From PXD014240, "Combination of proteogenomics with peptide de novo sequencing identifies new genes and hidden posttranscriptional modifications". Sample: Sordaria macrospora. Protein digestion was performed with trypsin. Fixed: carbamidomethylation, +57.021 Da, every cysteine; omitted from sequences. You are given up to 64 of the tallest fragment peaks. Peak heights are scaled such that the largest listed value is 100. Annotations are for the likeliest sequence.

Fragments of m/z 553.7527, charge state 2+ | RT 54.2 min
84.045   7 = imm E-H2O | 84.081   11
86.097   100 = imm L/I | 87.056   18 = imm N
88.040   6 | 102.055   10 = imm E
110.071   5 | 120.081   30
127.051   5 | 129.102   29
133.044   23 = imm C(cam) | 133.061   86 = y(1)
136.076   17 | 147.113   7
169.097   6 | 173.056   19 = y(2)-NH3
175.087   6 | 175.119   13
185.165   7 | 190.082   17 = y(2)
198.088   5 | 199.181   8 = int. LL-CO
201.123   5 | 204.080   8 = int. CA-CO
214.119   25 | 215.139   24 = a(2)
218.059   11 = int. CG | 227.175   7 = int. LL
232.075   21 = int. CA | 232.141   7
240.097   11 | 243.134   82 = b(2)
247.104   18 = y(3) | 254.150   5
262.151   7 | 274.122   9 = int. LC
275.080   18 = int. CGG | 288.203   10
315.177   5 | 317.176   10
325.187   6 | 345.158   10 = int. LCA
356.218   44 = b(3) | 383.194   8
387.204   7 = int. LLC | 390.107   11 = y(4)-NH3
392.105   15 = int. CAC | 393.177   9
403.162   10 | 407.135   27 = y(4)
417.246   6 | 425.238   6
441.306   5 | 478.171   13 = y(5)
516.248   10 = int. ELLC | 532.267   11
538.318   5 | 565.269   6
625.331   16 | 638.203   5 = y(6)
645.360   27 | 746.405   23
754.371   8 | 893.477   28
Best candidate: IELLCACGGN [99%]
Modifications: only the fixed ones | Molecular formula: C44H75N13O16S2 | Calculated mass: 1105.4896 Da | Bonds covered: 8 of 9 | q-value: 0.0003 | Protein: Uncharacterized protein (SMACR_07978, A0A8S8ZTL5) | Protein's organism: Sordaria macrospora | Neutral mass: 1105.491 Da | Termini: one end was not made by the enzyme | Order not fixed by the main ion series: I1-E2